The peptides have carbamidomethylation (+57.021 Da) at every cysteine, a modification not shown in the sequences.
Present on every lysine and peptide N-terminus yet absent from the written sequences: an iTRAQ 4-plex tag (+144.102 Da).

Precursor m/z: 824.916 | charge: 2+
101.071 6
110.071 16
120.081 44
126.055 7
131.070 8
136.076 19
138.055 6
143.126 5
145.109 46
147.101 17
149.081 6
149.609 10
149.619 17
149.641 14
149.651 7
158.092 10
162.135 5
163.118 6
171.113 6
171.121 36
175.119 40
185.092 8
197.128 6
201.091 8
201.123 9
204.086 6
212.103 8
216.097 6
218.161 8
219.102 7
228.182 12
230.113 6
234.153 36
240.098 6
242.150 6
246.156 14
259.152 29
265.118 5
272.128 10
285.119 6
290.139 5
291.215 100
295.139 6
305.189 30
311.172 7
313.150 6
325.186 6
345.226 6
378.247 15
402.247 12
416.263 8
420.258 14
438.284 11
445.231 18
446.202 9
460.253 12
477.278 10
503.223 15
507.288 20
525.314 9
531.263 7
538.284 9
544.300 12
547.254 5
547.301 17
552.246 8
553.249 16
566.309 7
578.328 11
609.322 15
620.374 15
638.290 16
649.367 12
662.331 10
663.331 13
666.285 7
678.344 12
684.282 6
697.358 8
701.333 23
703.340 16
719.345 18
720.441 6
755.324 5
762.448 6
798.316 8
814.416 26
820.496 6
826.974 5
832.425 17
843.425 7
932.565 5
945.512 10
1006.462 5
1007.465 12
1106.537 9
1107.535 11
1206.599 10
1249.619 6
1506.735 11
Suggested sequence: NWVVTGADDMQIR (0.90)
PTMs: only the fixed ones | Chemical formula: C68[13C]3H113N20[15N]O22S | Monoisotopic mass: 1647.8161 Da | Bonds covered: 8 of 12 | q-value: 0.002 | Protein: Coatomer subunit beta' (Copb2, O55029) | Protein positions: 70-82 | Species: Mus musculus | Order not shown by the fragments: T5-D8, Q11-I12
Interpreted peaks: imm. Q (101.071), whole tag (145.109), y1-NH3 (158.092), y1 (175.119), b1 (259.152), y3 (416.263), b2 (445.231), b3 (544.300), y4 (547.301), y5 (662.331), y9 (1006.462)

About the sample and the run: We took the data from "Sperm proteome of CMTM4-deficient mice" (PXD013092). Organism of origin: Mus musculus. Sample details: material: sperm; itraq mix: Cmtm4 knockout and wild type. Digestion enzyme: trypsin. What were the spectra measured on? Q Exactive.